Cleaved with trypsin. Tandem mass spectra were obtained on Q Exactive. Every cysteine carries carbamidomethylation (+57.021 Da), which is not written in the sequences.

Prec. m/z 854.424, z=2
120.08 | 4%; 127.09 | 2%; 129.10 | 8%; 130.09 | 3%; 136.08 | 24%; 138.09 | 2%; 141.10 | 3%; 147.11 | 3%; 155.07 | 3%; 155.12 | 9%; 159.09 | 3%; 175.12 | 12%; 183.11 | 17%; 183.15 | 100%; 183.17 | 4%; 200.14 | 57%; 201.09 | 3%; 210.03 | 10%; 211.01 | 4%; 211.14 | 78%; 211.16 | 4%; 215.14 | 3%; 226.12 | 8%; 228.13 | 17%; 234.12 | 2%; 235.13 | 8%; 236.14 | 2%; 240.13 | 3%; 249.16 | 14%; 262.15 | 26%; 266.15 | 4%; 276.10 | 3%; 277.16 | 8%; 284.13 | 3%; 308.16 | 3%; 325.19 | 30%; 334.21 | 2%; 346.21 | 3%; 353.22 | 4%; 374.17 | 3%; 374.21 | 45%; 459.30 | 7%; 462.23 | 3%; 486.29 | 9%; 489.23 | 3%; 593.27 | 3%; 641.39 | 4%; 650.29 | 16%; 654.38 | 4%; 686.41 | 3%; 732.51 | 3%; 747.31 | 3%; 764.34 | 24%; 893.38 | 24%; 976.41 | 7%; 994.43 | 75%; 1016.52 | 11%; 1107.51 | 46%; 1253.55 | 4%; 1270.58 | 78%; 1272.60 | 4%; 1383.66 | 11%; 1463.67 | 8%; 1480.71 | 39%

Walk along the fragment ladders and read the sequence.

The 2+ precursor at m/z 854.424 corresponds to a neutral mass of 1706.833 Da.

The y-ion series, read from the C-terminus, with a start of 19.018 (water plus a proton):
y1 175.12: +156.10 = R
y2 262.15: +87.03 = S
y4 462.23: +200.08 = possibly A + E
y5 593.27: +131.04 = M
y6 650.29: +57.02 = G
y7 764.34: +114.05 = N
y8 893.38: +129.04 = E
y9 994.43: +101.05 = T
y10 1107.51: +113.08 = L/I
y11 1270.58: +163.07 = Y
y12 1383.66: +113.08 = L/I
y13 1480.71: +97.05 = P
From the last y ion to the intact peptide (MH+): 227.13 = possibly A + R, or L/I + N, or Q + V

The b-ion series, read from the N-terminus, with a start of 1.007 (one proton):
b2 228.13: +227.12 = possibly A + R, or L/I + N, or Q + V
b3 325.19: +97.06 = P

Sequence with mass gaps: <227.12>PLYLTENGM<200.08>SR. L = Leu or Ile.

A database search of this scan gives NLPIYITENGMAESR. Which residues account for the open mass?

NL accounts for the 227.12 gap (calc. 227.127).
AE accounts for the 200.08 gap (calc. 200.080).
Total: 1706.830 Da calculated, 1706.833 Da from the precursor.

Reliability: 99%
Identified fragments: 136.08 [immonium Y], 175.12 [y1], 183.15 [int. LP-CO], 200.14 [a2], 201.09 [int. AE], 211.14 [int. LP], 215.14 [int. IT], 228.13 [b2], 249.16 [int. IY-CO], 262.15 [y2], 277.16 [int. IY], 308.16 [b3-NH3], 325.19 [b3], 374.17 [y3-NH3], 374.21 [int. PIY], 462.23 [y4], 593.27 [y5], 650.29 [y6], 747.31 [y7-NH3], 764.34 [y7], 893.38 [y8], 976.41 [y9-H2O], 994.43 [y9], 1107.51 [y10], 1253.55 [y11-NH3], 1270.58 [y11], 1383.66 [y12], 1463.67 [y13-NH3], 1480.71 [y13]